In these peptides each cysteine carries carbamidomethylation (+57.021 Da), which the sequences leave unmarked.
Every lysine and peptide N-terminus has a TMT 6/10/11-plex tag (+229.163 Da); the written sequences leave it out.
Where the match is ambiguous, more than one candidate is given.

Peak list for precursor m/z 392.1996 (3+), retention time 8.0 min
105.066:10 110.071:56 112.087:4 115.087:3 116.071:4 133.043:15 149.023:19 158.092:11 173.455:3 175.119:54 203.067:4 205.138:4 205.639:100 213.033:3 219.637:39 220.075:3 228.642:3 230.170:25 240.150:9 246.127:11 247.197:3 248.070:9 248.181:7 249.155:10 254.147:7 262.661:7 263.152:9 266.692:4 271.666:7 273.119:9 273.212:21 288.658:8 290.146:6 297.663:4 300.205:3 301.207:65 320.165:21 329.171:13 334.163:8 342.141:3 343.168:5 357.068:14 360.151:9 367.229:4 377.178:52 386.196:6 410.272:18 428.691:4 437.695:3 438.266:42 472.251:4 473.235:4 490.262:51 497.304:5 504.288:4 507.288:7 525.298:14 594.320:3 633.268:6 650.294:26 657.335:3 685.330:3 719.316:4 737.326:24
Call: AHSCLSDR (prob. 99%)
Modifications: only the fixed ones
Monoisotopic mass: 1173.5763 Da
Error: +0.5 ppm
Explained intensity: 69%
Bond coverage: 7 of 7
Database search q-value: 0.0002
Protein match: L-amino-acid oxidase (IL4I1, Q96RQ9)
Position in protein: 249-256
Protein's organism: Homo sapiens
Stretches of unproven order: none
Identified fragments:
110.071: immonium H
112.087: immonium R-NH3
133.043: immonium C(cam)
158.092: y1-NH3
175.119: y1
203.067: internal SD
219.637: b2++
220.075: internal SC-CO
230.170: cleaved tag
248.070: internal SC
254.147: b3-H2O++
263.152: b3++
273.119: y2-NH3
273.212: a1
290.146: y2
301.207: b1
334.163: b4-H2O++
343.168: b4++
360.151: y3-NH3
377.178: y3
386.196: parent-H2O+++
410.272: a2
428.691: y7-H2O++
437.695: y7++
438.266: b2
472.251: y4-H2O
473.235: y4-NH3
490.262: y4
497.304: a3
507.288: b3-H2O
525.298: b3
633.268: y5-NH3
650.294: y5
657.335: a4
685.330: b4
719.316: y6-H2O
737.326: y6

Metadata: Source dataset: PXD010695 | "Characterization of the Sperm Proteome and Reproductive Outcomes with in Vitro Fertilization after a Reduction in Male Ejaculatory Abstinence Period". Derived from Homo sapiens. Sample details: material: sperm from semen; clinical group: normal. Digested with trypsin. Precursors were fragmented using HCD; instrument: Orbitrap Fusion.